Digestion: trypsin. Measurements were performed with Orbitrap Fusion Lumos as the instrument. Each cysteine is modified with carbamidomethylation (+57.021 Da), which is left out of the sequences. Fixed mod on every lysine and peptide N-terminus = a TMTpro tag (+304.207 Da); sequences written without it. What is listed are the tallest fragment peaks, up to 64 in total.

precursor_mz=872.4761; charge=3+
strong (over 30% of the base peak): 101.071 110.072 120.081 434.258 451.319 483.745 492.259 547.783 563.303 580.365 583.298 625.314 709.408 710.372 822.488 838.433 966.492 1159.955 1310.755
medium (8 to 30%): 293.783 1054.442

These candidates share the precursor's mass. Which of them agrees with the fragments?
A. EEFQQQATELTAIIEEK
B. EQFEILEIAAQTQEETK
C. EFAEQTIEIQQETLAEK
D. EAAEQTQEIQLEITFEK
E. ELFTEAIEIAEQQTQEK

A fits best. Ion types: b and y; matched: 9 for A, 3 for B, 3 for C, 3 for D and 3 for E.

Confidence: confident, 99%
Peak assignments: 101.071 [Imm-Q]; 120.081 [Imm-F]; 434.258 [b1]; 451.319 [y1]; 563.303 [b2]; 580.365 [y2]; 709.408 [y3]; 710.372 [b3]; 822.488 [y4]; 838.433 [b4]; 966.492 [b5]